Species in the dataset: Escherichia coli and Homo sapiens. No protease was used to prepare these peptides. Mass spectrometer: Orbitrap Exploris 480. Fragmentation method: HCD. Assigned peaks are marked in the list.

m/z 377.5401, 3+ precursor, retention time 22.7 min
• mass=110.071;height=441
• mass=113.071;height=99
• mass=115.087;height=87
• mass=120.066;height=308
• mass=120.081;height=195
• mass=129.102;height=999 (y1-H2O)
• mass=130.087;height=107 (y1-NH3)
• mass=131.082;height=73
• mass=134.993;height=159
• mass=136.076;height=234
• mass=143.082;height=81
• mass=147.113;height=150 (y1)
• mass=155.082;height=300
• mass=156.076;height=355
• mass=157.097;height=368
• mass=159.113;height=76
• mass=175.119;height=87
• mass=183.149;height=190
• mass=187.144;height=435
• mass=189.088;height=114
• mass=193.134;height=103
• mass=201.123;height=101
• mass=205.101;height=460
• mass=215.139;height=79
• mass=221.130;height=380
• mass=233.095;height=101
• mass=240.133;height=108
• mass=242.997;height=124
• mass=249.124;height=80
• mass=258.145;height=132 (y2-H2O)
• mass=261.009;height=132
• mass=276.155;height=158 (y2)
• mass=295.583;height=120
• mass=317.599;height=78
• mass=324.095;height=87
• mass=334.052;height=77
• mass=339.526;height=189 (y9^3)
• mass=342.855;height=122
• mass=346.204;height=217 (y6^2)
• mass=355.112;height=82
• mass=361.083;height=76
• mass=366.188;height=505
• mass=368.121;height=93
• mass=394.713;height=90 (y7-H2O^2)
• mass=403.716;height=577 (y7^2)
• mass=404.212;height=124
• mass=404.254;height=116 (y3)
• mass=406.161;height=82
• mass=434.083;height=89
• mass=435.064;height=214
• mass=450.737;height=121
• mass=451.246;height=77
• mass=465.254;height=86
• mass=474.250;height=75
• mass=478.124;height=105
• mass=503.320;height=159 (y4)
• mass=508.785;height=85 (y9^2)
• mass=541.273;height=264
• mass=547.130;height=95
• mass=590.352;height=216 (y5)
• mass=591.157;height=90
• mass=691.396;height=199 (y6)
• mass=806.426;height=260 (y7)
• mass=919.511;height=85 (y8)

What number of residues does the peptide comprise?
Residue count: 10.

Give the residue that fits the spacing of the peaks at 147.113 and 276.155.
The interval measures 129.042 and matches glutamate (E), residue mass 129.043.

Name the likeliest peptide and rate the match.
NPLDTSVKEK
Probability correct: 0.99